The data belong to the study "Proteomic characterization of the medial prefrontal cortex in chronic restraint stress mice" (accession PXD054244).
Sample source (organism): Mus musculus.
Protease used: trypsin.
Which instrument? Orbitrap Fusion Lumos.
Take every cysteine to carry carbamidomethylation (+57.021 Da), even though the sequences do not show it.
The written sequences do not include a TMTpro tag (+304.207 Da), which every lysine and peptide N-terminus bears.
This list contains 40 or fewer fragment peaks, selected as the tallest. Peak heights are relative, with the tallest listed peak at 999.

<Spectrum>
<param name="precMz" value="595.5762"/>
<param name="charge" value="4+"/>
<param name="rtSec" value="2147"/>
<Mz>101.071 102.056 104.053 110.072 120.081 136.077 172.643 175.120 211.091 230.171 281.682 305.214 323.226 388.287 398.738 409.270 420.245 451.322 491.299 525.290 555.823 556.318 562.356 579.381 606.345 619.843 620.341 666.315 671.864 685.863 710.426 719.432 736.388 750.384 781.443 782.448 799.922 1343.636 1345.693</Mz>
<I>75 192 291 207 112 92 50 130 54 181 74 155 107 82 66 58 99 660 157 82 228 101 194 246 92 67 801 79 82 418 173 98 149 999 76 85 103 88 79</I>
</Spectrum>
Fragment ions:
750.38 b7^2
620.34 b5^2
451.32 y1
685.86 b6^2
104.05 immonium M
579.38 y2
555.82 b4^2
562.36 y2-NH3
102.06 immonium E
710.43 y3
491.30 b3^2
305.21 cleaved tag
799.92 b8^2
420.25 b1
101.07 immonium Q
281.68 y2-NH3^2
Putative IDs: {"DKEEEMEVAMQK": "99%"}
Precursor mass error: +4.8 ppm | Intensity explained: 69% | Backbone bonds with an ion: 10 of 11 | Neutral mass: 2378.276 Da | Residues whose order the peaks leave open: K2-E3